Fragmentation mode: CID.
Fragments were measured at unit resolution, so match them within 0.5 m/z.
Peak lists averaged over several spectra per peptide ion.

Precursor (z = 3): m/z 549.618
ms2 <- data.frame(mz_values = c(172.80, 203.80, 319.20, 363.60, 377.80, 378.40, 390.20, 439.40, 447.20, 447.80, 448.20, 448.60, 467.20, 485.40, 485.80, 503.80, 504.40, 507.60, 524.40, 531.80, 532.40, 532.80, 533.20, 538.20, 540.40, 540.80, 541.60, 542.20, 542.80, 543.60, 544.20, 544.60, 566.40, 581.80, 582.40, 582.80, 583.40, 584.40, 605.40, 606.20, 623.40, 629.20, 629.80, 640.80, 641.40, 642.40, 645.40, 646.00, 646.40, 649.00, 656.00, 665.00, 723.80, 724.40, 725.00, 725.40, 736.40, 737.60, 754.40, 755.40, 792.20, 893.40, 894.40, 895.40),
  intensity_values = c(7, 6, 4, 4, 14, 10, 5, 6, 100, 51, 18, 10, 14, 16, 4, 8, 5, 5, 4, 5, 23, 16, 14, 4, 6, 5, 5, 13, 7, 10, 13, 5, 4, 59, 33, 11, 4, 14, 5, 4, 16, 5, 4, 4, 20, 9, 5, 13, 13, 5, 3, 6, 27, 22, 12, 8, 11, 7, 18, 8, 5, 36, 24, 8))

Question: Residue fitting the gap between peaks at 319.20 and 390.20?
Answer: The gap comes to 71.00. The residue that fits is alanine (A), residue mass 71.04.

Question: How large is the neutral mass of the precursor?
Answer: First m/z − 1.00728, then × 3: 1645.832 Da.

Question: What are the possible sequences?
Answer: SLGVGAVGLPDQYADGK
Probability correct: 0.99

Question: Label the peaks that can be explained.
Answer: y3 at 319.20, b9^2 at 377.80, y4 at 390.20, y8^2 at 447.20, b6-H2O at 467.20, b6 at 485.40, y9^2 at 503.80, y10^2 at 532.40, precursor-H2O^3 at 543.60, b7-H2O at 566.40, y11^2 at 581.80, b7 at 584.40, b8-H2O at 623.40, b8 at 641.40, b8 13C at 642.40, y13^2 at 646.00, b14^2 at 665.00, y15^2 at 723.80, b9 at 754.40, b9 13C at 755.40, y8 at 893.40, y8 13C at 894.40

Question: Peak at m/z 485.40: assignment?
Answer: Identity of m/z 485.40: b6 - the first 6 residues (SLGVGA), charge 1+.

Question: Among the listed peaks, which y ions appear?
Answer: y3, y4, y8, y9, y10, y11, y13 and y15.